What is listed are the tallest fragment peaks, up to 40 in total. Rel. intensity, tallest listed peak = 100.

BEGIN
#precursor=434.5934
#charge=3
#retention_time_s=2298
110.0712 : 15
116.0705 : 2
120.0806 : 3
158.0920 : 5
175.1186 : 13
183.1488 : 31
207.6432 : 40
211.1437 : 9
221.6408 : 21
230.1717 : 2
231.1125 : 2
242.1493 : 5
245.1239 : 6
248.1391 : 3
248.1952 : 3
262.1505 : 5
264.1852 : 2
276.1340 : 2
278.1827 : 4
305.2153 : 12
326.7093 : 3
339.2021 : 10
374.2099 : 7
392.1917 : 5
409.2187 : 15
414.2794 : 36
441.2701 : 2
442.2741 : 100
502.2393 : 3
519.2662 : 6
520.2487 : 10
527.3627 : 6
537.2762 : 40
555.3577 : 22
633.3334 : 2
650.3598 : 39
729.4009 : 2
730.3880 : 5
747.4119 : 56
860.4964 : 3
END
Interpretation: [TMTpro]-HLPLQFSR, confident
Precursor error: +0.6 ppm
Matched intensity: 90%
Neutral mass: 1300.758 Da
Marked peaks: immonium H at 110.0712 | immonium F at 120.0806 | y1-NH3 at 158.0920 | y1 at 175.1186 | internal-LP-CO at 183.1488 | internal-LP at 211.1437 | b1^2+ at 221.6408 | internal-LQ at 242.1493 | y2-NH3 at 245.1239 | internal-QF-CO at 248.1391 | y2 at 262.1505 | internal-QF at 276.1340 | b2^2+ at 278.1827 | tag ion at 305.2153 | b3^2+ at 326.7093 | internal-PLQ at 339.2021 | y6^2+ at 374.2099 | y3-NH3 at 392.1917 | y3 at 409.2187 | a1 at 414.2794 | b1 at 442.2741 | y4-H2O at 519.2662 | y4-NH3 at 520.2487 | a2 at 527.3627 | y4 at 537.2762 | b2 at 555.3577 | y5-NH3 at 633.3334 | y5 at 650.3598 | y6-H2O at 729.4009 | y6-NH3 at 730.3880 | y6 at 747.4119 | y7 at 860.4964

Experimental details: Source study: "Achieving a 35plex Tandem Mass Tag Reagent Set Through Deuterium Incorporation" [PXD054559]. Sample from Homo sapiens. The sample: material: cells. Proteolysis: trypsin. Fragmentation method: HCD.